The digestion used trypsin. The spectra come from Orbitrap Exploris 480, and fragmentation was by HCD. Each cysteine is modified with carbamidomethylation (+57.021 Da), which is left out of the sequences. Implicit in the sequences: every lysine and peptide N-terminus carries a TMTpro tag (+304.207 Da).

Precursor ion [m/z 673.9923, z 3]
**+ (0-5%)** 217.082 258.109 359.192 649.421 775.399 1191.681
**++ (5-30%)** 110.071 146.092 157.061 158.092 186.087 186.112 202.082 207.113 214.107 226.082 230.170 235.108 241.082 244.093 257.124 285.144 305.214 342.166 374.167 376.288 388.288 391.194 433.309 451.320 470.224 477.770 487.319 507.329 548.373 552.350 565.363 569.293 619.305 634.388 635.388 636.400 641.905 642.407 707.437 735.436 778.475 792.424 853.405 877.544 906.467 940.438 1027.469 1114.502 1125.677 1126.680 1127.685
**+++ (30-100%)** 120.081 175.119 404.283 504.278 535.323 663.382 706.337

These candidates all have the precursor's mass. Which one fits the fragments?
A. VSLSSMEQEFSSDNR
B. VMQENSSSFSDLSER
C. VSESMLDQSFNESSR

B

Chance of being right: 99%
Explained peaks:
120.081 Imm-F
158.092 y1-NH3
175.119 y1
202.082 int NS
207.113 int SF-CO
217.082 int SE
226.082 int EN-H2O
235.108 int SF
244.093 int EN
258.109 int QE
305.214 intact tag
374.167 y3-NH3
376.288 a1
391.194 y3
404.283 b1
504.278 y4
507.329 a2
535.323 b2
619.305 y5
635.388 a3
663.382 b3
706.337 y6
775.399 b4-NH3
792.424 b4
853.405 y7
906.467 b5
940.438 y8
1027.469 y9
1114.502 y10